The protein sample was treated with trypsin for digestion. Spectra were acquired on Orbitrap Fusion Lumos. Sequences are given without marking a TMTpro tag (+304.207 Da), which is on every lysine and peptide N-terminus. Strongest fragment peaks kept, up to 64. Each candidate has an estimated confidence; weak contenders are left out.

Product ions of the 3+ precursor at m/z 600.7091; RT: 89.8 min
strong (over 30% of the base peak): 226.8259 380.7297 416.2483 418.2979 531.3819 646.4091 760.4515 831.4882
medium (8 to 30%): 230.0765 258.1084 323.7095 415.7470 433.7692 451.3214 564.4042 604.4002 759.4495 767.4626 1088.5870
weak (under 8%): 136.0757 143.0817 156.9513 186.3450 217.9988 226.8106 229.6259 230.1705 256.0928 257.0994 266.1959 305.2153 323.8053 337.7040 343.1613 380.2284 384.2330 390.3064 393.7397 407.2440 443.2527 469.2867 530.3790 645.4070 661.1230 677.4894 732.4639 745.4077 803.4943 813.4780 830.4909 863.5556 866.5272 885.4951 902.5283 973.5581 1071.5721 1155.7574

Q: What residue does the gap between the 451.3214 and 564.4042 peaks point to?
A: Peak-to-peak difference 113.0828; matches leucine or isoleucine (L/I), residue mass 113.0841.

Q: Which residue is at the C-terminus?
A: K, lysine.

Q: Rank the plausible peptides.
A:
#1 ISVYVADALLK, probability 99%

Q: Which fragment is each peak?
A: {"136.0757": "imm Y", "258.1084": "internal ADA", "305.2153": "cleaved tag", "390.3064": "a1", "418.2979": "b1", "451.3214": "y1", "564.4042": "y2", "604.4002": "b3", "677.4894": "y3", "767.4626": "b4", "863.5556": "y5", "866.5272": "b5"}

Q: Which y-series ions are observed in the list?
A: y1, y2, y3 and y5.